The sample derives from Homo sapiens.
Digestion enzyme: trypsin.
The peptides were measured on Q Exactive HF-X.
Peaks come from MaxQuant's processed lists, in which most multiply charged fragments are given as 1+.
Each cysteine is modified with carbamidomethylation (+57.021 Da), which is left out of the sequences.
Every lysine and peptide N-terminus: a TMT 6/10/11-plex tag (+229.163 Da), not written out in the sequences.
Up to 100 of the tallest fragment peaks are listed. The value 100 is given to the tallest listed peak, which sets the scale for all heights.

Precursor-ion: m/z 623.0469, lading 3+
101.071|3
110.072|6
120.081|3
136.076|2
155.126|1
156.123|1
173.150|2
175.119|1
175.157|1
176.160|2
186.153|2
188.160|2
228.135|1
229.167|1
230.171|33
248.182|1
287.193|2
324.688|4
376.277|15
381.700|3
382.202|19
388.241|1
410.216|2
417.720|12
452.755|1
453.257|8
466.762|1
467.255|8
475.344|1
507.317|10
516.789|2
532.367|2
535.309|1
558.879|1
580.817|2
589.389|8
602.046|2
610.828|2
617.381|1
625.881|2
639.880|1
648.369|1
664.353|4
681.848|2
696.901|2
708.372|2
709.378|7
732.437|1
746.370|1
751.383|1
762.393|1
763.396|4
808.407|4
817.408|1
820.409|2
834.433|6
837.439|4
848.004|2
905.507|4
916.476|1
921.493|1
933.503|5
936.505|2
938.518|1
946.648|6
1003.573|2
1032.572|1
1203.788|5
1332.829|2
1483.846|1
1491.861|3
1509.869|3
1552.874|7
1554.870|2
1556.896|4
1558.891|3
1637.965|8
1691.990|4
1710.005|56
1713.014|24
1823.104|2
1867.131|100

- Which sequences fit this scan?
  GTFESGLKGGVK
Posterior probability: 99%
Other contenders: none found

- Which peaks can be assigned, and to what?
  Imm-F at 120.081 | intact tag at 230.171 | b1 at 287.193 | y1 at 376.277 | b2 at 388.241 | y2 at 475.344 | a3 at 507.317 | y3 at 532.367 | b3 at 535.309 | y7++ at 558.879 | y4 at 589.389 | b8++ at 639.880 | b4 at 664.353 | b10++ at 696.901 | b5 at 751.383 | b6 at 808.407 | b7 at 921.493 | y5 at 946.648 | y8 at 1203.788 | y9 at 1332.829 | b11 at 1491.861 | prec at 1867.131

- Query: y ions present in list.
  y1, y2, y3, y4, y5, y7, y8 and y9.

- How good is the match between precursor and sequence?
  m/z calculated: 623.0467. Resulting error: +0.3 ppm.